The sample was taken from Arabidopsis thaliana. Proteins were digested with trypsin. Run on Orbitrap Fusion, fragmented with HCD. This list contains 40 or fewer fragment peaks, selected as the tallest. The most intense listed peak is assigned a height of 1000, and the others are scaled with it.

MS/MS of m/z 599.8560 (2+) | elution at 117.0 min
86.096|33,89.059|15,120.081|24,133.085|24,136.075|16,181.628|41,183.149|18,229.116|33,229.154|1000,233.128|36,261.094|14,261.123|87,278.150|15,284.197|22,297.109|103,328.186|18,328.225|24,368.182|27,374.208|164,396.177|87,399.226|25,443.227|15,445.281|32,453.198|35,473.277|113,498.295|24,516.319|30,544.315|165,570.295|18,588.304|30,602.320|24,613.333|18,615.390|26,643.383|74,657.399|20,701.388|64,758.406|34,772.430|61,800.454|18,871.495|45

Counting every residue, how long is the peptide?
Number of residues: 11.

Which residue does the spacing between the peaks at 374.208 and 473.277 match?
It works out to 99.069, which fits valine (V) (residue mass 99.068).

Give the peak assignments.
229.154: y2 | 328.225: y3 | 374.208: b3 | 473.277: b4 | 643.383: b6 | 871.495: b8 | 445.281: a4 | 615.390: a6 | 284.197: internal GLL | 328.186: internal LDV | 399.226: internal GLLD | 86.096: imm. L/I | 136.075: imm. Y

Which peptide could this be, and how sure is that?
YIPVGLLDVIP
Match confidence: probable, 95%